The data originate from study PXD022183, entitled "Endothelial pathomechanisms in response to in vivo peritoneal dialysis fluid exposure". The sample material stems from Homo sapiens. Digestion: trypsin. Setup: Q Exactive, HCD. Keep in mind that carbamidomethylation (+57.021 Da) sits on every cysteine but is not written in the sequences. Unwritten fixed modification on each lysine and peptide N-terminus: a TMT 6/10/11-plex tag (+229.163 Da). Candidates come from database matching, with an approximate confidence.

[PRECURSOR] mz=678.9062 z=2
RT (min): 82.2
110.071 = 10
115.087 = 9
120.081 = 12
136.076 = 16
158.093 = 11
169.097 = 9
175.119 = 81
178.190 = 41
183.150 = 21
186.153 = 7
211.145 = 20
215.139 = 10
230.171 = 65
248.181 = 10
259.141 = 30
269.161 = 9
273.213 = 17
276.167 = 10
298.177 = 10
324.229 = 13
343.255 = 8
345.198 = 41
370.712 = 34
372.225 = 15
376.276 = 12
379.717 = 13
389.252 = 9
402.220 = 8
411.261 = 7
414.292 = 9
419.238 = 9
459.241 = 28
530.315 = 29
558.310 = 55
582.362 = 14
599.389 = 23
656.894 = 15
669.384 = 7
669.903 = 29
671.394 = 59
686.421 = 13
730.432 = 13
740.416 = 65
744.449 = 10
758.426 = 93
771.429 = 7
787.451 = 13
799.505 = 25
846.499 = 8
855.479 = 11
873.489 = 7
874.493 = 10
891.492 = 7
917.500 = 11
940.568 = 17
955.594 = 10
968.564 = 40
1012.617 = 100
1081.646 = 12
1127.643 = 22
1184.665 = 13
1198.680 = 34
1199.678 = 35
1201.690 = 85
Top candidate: DGGVLSPILTR (confidence 99%)
PTMs: only the fixed ones; Calculated mass: 1355.7976 Da; Bonds covered: 10 of 10; Protein match: Mesoderm-specific transcript homolog protein (MEST, Q5EB52); Observed mass: 1355.798 Da; Stretches of unproven order: none
Matched peaks: y(1)-NH3 158.093 | y(1) 175.119 | internal-PI-CO 183.150 | internal-PI 211.145 | internal-LT 215.139 | intact tag 230.171 | y(2)-NH3 259.141 | y(2) 276.167 | internal-LSP 298.177 | internal-PIL 324.229 | b(1) 345.198 | y(3)-NH3 372.225 | y(3) 389.252 | b(2) 402.220 | internal-LSPI 411.261 | b(3) 459.241 | a(4) 530.315 | b(4) 558.310 | y(5)-NH3 582.362 | y(5) 599.389 | precursor-H2O++ 669.903 | b(5) 671.394 | y(6) 686.421 | a(6) 730.432 | b(6)-H2O 740.416 | b(6) 758.426 | y(7) 799.505 | b(7) 855.479 | a(8) 940.568 | y(9) 955.594 | b(8) 968.564 | y(10) 1012.617 | b(9) 1081.646